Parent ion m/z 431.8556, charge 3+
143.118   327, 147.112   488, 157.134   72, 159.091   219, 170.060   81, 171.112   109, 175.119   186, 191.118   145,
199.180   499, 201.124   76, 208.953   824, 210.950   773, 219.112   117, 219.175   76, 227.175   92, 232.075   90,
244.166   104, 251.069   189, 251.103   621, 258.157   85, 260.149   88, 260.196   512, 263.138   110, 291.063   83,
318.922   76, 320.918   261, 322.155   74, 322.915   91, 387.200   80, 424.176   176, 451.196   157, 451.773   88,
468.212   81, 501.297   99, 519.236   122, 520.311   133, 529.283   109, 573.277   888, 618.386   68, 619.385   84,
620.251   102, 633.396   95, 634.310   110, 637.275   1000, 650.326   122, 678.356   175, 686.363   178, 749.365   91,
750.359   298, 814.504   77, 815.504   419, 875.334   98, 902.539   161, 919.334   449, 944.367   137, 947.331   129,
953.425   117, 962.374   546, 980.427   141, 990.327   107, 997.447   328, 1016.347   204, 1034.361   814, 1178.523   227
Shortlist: not identified
Observed mass: 1292.545 Da

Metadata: The sample comes from Homo sapiens. Sample conditions: material: kidney glomeruli (laser-microdissected, FFPE biopsy); clinical group: membranous nephropathy. Digest: trypsin. Acquisition instrument: Q Exactive.